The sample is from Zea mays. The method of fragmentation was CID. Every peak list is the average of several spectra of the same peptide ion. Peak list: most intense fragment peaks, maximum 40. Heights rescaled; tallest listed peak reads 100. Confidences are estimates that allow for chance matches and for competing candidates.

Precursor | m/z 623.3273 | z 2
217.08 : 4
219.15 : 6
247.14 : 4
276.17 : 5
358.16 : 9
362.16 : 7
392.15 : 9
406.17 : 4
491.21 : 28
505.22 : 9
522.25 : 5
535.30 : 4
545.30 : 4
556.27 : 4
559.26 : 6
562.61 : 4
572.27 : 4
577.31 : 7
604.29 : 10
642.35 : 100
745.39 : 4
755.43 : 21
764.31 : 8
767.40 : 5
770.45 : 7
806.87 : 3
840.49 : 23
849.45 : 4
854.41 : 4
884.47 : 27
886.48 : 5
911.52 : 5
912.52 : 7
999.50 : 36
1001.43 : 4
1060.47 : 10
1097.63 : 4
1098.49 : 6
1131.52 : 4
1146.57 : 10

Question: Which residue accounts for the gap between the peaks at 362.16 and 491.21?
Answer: A gap of 129.05 fits glutamate (E), residue mass 129.04.

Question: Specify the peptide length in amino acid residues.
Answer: The peptide has 10 residues.

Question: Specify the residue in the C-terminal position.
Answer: Residue: arginine (R).

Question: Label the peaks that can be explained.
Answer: 642.35 y5, 999.50 y8, 491.21 b4, 884.47 y7, 755.43 y6, 604.29 b5, 1146.57 y9, 392.15 int(FDE), 358.16 int(DEL), 505.22 int(FDEL), 362.16 b3, 219.15 a2, 545.30 y4, 247.14 b2

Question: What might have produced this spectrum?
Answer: VFDELPEQLR
Probability correct: 99%
Next best: none